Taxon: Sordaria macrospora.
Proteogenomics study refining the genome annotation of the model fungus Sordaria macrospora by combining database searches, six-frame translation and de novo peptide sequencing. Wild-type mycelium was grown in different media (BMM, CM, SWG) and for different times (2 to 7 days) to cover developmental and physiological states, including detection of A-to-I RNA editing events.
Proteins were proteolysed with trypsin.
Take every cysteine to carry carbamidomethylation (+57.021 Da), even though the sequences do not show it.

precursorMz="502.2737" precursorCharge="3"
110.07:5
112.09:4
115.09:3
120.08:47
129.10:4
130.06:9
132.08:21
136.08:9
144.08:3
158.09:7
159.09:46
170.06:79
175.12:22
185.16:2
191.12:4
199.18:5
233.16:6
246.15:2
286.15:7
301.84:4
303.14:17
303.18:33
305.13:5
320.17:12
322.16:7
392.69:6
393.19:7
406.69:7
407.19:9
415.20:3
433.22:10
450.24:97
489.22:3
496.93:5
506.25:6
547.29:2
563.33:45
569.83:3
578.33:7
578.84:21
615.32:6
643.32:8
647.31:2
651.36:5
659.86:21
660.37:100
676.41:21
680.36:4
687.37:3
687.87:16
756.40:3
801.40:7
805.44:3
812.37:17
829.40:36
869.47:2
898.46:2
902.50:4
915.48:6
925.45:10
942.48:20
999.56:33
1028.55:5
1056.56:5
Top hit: WYRPPELLFGAR
Probability: 99%
Modified residues: none; Formula: C73H105N19O16; Calculated mass: 1503.7987 Da; Bonds covered: 10 of 11; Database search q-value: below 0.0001; Source protein: Protein kinase domain-containing protein (SMACR_02534, A0A8S8ZQF9); Position in protein: 231-242; Protein's organism: Sordaria macrospora; Measured neutral mass: 1503.799 Da; Order not shown by the fragments: P5-E6
Annotation: 112.09: immonium R-NH3; 120.08: immonium F; 136.08: immonium Y; 158.09: y1-NH3; 159.09: immonium W; 175.12: y1; 246.15: y2; 286.15: y3-NH3; 303.18: y3; 320.17: YR internal; 322.16: a2; 406.69: b6-NH3++; 415.20: b6++; 433.22: y4-NH3; 450.24: y4; 489.22: b3-NH3; 506.25: b3; 563.33: y5; 578.33: y10++; 651.36: y11-NH3++; 659.86: y11++; 676.41: y6; 801.40: a6; 812.37: b6-NH3; 829.40: b6; 902.50: y8; 925.45: b7-NH3; 942.48: b7; 999.56: y9